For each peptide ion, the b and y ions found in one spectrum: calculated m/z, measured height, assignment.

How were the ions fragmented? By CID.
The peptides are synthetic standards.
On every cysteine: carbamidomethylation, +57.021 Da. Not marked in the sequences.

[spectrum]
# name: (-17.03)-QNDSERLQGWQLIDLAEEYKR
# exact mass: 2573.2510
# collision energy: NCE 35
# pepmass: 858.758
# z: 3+
# m/z,Relative,Ion
298.164,200,y4^2
303.214,300,y2
362.685,100,y5^2
398.203,400,y6^2
428.141,300,b4
454.745,1200,y7^2
466.277,1000,y3
477.717,100,b8^2
506.228,600,b9^2
512.259,900,y8^2
557.184,200,b5
568.801,1400,y9^2
595.320,2300,y4
599.268,1400,b10^2
625.343,1400,y10^2
663.297,1801,b11^2
689.372,600,y11^2
713.285,1300,b6
719.839,6401,b12^2
724.362,4700,y5
776.381,600,b13^2
782.412,500,y12^2
795.400,7300,y6
810.923,1200,y13^2
826.369,2700,b7
833.895,300,b14^2
874.952,100,y14^2
890.437,400,b15^2
908.484,3101,y7
925.955,100,b16^2
931.494,500,y15^2
954.428,7900,b8
990.477,200,b17^2
1009.545,500,y16^2
1011.449,3601,b9
1023.511,10000,y8
1117.582,200,y18^2
1136.595,4900,y9
1175.095,100,y19^2
1197.528,3401,b10
1200.577,200,b20^2
1232.117,300,y20^2
1249.679,2500,y10
1325.587,3301,b11
1377.737,500,y11
1438.671,2000,b12
1551.755,700,b13
1666.782,900,b14
1779.866,200,b15
1850.903,100,b16

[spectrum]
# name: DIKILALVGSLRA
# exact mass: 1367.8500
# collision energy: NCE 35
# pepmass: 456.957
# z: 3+
# m/z,Relative,Ion
229.118,400,b2
246.156,200,y2
301.685,1600,y6^2
327.713,100,b6^2
357.213,400,b3
358.227,900,y7^2
359.240,600,y3
384.255,2100,b7^2
393.745,400,y8^2
433.789,10000,b8^2
446.272,2200,y4
450.287,200,y9^2
462.300,200,b9^2
503.294,7402,y5
505.816,800,b10^2
506.829,200,y10^2
562.358,500,b11^2
570.877,300,y11^2
583.381,200,b5
602.362,900,y6
627.419,100,y12^2
640.408,1400,b12^2
654.419,1400,b6
767.503,3601,b7

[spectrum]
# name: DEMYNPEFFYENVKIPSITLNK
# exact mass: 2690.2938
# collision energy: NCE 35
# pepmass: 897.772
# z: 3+
# m/z,Relative,Ion
376.117,600,b3
539.181,400,b4
653.224,600,b5
678.398,200,y12^2
759.930,600,y13^2
772.456,500,y7
833.464,800,y14^2
879.319,200,b7
885.540,200,y8
906.998,200,y15^2
971.520,300,y16^2
1008.956,100,b16^2
1020.046,10000,y17^2
1077.068,5200,y18^2
1158.599,3601,y19^2
1159.538,1700,b19^2
1224.119,1300,y20^2

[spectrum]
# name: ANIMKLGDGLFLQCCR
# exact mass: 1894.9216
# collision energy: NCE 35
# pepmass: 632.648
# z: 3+
# m/z,Relative,Ion
248.094,100,y3^2
279.657,100,b5^2
299.171,100,b3
312.123,600,y4^2
335.150,800,y2
336.199,200,b6^2
368.665,2100,y5^2
422.223,100,b8^2
430.212,300,b4
442.199,3799,y6^2
450.734,300,b9^2
495.180,4099,y3
498.741,600,y7^2
507.276,1100,b10^2
527.252,800,y8^2
558.307,2200,b5
580.810,2500,b11^2
584.766,1400,y9^2
613.276,6499,y10^2
623.239,6401,y4
637.352,100,b12^2
669.818,3201,y11^2
671.391,2600,b6
701.382,2500,b13^2
728.412,1000,b7
736.323,3601,y5
781.397,800,b14^2
799.386,700,y13^2
843.439,600,b8
855.928,10000,y14^2
861.412,400,b15^2
883.391,2100,y6
900.461,600,b9
912.950,100,y15^2
996.475,200,y7
1013.545,1600,b10
1053.497,100,y8
1160.613,1000,b11
1273.697,200,b12

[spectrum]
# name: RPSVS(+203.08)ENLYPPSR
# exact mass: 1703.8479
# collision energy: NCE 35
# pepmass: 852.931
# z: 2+
# m/z,Relative,Ion
254.161,100,b2
341.193,200,b3
359.204,1000,y3
366.706,300,y6^2
430.211,200,b6^2
440.262,700,b4
456.257,3701,y4
487.233,400,b7^2
488.248,100,y8^2
543.775,500,b8^2
619.320,800,y5
625.307,600,b9^2
633.304,1801,y9^2
682.838,600,y10^2
722.359,3701,b11^2
726.354,500,y11^2
730.373,1500,b5
732.404,1300,y6
765.875,1200,b12^2
774.881,400,y12^2
846.447,2200,y7
859.416,500,b6
973.458,700,b7
975.489,800,y8
1086.543,1700,b8
1249.606,10000,b9
1346.659,300,b10
1364.669,400,y10
1443.711,400,b11
1451.701,1000,y11
1530.743,800,b12
1548.754,3601,y12

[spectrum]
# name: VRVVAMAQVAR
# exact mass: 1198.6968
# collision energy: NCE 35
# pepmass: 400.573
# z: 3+
# m/z,Relative,Ion
173.116,900,y3^2
175.119,1801,y1
237.145,1500,y4^2
246.156,5898,y2
256.177,300,b2
263.179,400,b5^2
272.664,3799,y5^2
328.699,3501,b6^2
338.184,1700,y6^2
345.224,7900,y3
355.245,600,b3
364.218,10000,b7^2
373.703,1600,y7^2
423.237,200,y8^2
428.247,7998,b8^2
454.314,900,b4
472.771,400,y9^2
473.283,7900,y4
477.781,6499,b9^2
513.300,900,b10^2
525.351,2900,b5
544.320,4399,y5
550.821,4199,y10^2
656.391,3701,b6
675.361,300,y6
727.428,1300,b7
855.487,700,b8

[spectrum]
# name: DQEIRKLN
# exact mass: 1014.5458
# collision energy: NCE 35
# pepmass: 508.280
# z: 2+
# m/z,Relative,Ion
244.093,484,b2
373.135,484,b3
374.240,161,y3
385.711,323,b6^2
386.737,806,y6^2
442.253,10000,b7^2
450.767,5645,y7^2
486.219,1613,b4
530.341,484,y4
642.321,323,b5
643.425,1129,y5
770.416,806,b6
772.468,1451,y6
883.500,484,b7

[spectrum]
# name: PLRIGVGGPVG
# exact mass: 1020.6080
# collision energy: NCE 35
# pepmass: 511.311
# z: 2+
# m/z,Relative,Ion
211.144,256,b2
272.160,1025,y3
329.182,385,y4
367.245,2051,b3
375.735,641,b8^2
386.203,641,y5
424.261,5000,b9^2
462.785,256,y10^2
473.795,10000,b10^2
480.329,1025,b4
485.272,1410,y6
537.351,513,b5
542.293,513,y7
636.419,6152,b6
655.377,1282,y8
693.441,1923,b7
750.462,4231,b8
811.478,1410,y9
847.515,385,b9
924.562,256,y10

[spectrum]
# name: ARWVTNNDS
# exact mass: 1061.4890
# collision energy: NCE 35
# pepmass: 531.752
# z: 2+
# m/z,Relative,Ion
221.077,400,y2
228.146,500,b2
335.120,600,y3
414.225,600,b3
421.717,200,b7^2
449.163,2100,y4
479.230,10000,b8^2
496.233,300,y8^2
513.293,7700,b4
550.210,3999,y5
614.341,1801,b5
649.279,400,y6
728.384,1000,b6
835.358,600,y7
842.427,800,b7
957.454,400,b8

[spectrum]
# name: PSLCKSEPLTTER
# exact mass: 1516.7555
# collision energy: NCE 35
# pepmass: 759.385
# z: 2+
# m/z,Relative,Ion
298.176,300,b3
304.162,300,y2
405.209,600,y3
458.207,1400,b4
506.257,900,y4
530.785,400,y9^2
557.284,200,b10^2
586.302,2800,b5
610.801,1600,y10^2
619.341,400,y5
667.343,1801,y11^2
672.329,300,b12^2
673.334,700,b6
710.859,1600,y12^2
716.394,9502,y6
802.376,2500,b7
845.436,3101,y7
932.468,10000,y8
1012.513,500,b9
1060.563,3501,y9
1113.561,500,b10
1214.609,300,b11
1220.594,1500,y10
1333.678,200,y11
1343.651,500,b12
1420.710,100,y12

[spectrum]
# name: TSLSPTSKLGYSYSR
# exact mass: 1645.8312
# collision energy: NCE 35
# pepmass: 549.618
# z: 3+
# m/z,Relative,Ion
175.119,200,y1
213.111,100,y3^2
256.627,200,y4^2
262.151,1000,y2
302.171,100,b3
338.158,1700,y5^2
366.669,700,y6^2
389.203,600,b4
401.719,400,b8^2
423.211,1300,y7^2
425.214,3999,y3
458.261,3999,b9^2
486.256,4900,b5
487.259,2600,y8^2
512.246,6499,y4
530.775,2000,y9^2
568.303,1801,b11^2
581.299,200,y10^2
587.304,200,b6
611.819,4900,b12^2
673.341,200,y12^2
674.336,300,b7
675.310,5898,y5
693.351,1200,b13^2
732.331,10000,y6
736.867,800,b14^2
802.430,1700,b8
845.415,300,y7
915.515,900,b9
972.536,900,b10
973.510,400,y8

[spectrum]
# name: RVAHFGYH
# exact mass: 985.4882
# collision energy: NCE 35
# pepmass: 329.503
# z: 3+
# m/z,Relative,Ion
156.077,4900,y1
232.640,10000,b4^2
256.177,700,b2
262.119,3501,y4^2
306.174,1899,b5^2
319.140,600,y2
334.685,2000,b6^2
366.167,100,y6^2
376.162,4900,y3
416.217,2300,b7^2
464.273,7500,b4
523.230,8599,y4
668.363,300,b6